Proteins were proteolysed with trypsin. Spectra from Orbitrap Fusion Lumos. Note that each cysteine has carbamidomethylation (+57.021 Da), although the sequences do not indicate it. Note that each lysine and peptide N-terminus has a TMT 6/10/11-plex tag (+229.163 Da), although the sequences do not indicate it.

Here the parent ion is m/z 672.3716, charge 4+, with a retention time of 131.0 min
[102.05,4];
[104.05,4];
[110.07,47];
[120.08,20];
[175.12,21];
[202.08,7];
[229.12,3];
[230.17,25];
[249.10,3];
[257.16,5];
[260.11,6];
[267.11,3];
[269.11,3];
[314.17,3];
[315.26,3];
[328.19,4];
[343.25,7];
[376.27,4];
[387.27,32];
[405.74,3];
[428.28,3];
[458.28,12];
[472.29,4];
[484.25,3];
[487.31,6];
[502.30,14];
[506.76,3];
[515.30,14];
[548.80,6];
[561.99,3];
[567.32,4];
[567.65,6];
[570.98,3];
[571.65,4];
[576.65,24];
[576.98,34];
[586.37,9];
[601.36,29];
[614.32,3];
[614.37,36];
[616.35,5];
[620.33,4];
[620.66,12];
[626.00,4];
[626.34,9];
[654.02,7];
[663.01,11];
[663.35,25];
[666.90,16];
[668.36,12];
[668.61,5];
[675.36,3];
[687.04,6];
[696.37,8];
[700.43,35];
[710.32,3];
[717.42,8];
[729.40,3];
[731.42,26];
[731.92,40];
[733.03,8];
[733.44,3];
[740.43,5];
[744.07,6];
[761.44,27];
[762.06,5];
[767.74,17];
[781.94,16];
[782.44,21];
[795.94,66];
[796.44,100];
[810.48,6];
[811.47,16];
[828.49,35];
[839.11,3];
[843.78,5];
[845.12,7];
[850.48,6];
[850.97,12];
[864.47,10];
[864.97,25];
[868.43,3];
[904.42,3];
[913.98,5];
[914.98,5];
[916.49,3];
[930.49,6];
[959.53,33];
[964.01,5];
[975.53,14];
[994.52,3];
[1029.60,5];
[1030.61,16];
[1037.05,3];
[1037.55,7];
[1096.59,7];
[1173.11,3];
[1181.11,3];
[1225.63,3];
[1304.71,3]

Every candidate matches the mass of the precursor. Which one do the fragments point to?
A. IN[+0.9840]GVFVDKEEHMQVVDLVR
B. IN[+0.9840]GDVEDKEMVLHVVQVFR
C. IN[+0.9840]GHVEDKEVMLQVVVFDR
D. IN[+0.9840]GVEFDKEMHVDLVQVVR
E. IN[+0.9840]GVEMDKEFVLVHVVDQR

Answer: A (IN[+0.9840]GVFVDKEEHMQVVDLVR).

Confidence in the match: 0.99
Peak labels:
  102.05 immonium E
  104.05 immonium M
  110.07 immonium H
  120.08 immonium F
  175.12 y1
  229.12 internal-DL
  230.17 whole tag
  249.10 internal-EH-H2O
  257.16 y2-NH3
  260.11 internal-MQ
  267.11 internal-EH
  269.11 internal-HM
  314.17 internal-VVD
  315.26 a1
  328.19 internal-VDL
  343.25 b1
  387.27 y3
  405.74 y7-H2O++
  458.28 b2
  487.31 a3
  502.30 y4
  515.30 b3
  548.80 y9++
  576.65 b11+++
  576.98 b11+++ 13C
  586.37 a4
  601.36 y5
  614.37 b4
  616.35 internal-KEE
  620.33 b12+++
  663.01 b13+++
  663.35 b13+++ 13C
  666.90 b8++
  700.43 y6
  731.42 b9++
  731.92 b9++ 13C
  733.44 a5
  761.44 b5
  795.94 b10++
  796.44 b10++ 13C
  810.48 y7-H2O
  811.47 y7-NH3
  828.49 y7
  864.47 b11++
  913.98 y13++
  959.53 y8
  975.53 b7
  1037.05 y15++
  1096.59 y9
  1225.63 y10